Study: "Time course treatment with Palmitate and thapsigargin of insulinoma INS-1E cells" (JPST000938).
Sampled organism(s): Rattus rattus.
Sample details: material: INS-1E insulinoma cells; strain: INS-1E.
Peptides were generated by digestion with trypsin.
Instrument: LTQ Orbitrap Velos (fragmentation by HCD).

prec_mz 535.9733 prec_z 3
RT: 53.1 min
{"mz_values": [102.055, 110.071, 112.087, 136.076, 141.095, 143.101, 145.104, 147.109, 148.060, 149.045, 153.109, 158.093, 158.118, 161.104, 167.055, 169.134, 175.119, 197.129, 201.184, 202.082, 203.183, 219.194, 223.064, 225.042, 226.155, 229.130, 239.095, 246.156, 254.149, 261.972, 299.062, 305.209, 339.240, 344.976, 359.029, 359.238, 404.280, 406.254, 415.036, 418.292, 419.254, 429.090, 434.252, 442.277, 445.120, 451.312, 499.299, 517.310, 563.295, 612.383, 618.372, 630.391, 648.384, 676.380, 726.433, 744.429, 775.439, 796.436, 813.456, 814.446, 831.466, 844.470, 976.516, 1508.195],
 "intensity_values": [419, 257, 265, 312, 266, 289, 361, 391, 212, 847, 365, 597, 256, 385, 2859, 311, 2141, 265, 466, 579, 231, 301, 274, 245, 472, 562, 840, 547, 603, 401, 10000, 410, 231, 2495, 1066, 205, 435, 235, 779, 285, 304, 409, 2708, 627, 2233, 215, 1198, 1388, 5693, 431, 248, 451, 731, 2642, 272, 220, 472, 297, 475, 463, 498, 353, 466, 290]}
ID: [iTRAQ8plex]-EELVSNLGTIAR - 99%
Calculated mass: 1604.9040 Da
Intensity explained: 45%
Cleavages seen: 10 of 11
Protein: Heat shock protein 75 kDa, mitochondrial (Trap1, Q5XHZ0)
Measured neutral mass: 1604.898 Da
Stretches of unproven order: G8-T9
Ions assigned: y1 = 175.119, y2 = 246.156, y3 = 359.238, y5 = 517.310, y6 = 630.391, y7 = 744.429, y8 = 831.466, b1 = 434.252, b2 = 563.295, b3 = 676.380, b4 = 775.439, b6 = 976.516, y1-NH3 = 158.093, y2-NH3 = 229.130, y4-H2O = 442.277, y5-H2O = 499.299, y6-H2O = 612.383, y7-H2O = 726.433, y8-H2O = 813.456, y8-NH3 = 814.446, b5-H2O = 844.470, a1 = 406.254, a3 = 648.384, internal-SN = 202.082, E immonium = 102.055, R-NH3 immonium = 112.087, whole tag = 305.209